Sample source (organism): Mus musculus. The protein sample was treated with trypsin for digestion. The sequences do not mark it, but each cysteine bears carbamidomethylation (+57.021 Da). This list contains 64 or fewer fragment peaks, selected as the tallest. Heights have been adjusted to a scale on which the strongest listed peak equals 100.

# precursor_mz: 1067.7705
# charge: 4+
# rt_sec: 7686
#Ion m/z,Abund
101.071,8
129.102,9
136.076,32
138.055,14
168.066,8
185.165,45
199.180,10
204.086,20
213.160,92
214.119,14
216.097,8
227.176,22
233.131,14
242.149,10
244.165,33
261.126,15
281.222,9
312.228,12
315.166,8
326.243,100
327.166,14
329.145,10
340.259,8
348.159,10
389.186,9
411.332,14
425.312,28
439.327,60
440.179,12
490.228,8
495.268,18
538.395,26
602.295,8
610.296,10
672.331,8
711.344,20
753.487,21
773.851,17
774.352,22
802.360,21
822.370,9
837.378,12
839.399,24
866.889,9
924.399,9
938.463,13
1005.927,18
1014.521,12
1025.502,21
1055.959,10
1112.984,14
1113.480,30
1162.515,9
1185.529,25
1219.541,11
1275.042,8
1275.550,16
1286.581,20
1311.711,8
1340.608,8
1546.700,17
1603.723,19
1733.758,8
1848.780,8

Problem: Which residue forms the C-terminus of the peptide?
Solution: Lysine (K)

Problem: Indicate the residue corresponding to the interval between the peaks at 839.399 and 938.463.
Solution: The distance between the peaks is 99.064, which fits the residue mass of valine (V), 99.068.

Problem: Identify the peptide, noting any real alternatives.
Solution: VIILVNTPTQYSIM(+15.99)IQNVDVYDEGPYTCSVQTDNHPK
Certainty: 99%

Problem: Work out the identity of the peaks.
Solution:
244.165 y2
495.268 y4
610.296 y5
711.344 y6
839.399 y7
938.463 y8
1025.502 y9
1185.529 y10
1286.581 y11
1546.700 y13
773.851 y13^2+
1603.723 y14
802.360 y14^2+
866.889 y15^2+
924.399 y16^2+
1005.927 y17^2+
1112.984 y19^2+
1162.515 y20^2+
1219.541 y21^2+
213.160 b2
326.243 b3
439.327 b4
538.395 b5
753.487 b7
129.102 y1-H2O
822.370 y7-NH3
1275.042 y22-NH3^2+
1311.711 b12-H2O
185.165 a2
411.332 a4
199.180 int II-CO
214.119 int VN
216.097 int NT
227.176 int II
233.131 int IM(+15.99)-CO
242.149 int IQ
261.126 int IM(+15.99)
315.166 int VNT
327.166 int PTQ
329.145 int NVD
340.259 int IIL
348.159 int SIM(+15.99)
389.186 int M(+15.99)IQ
490.228 int PTQY
101.071 imm(Q)
136.076 imm(Y)
774.352 y13^2+ 13C
1113.480 y19^2+ 13C
1275.550 y22-NH3^2+ 13C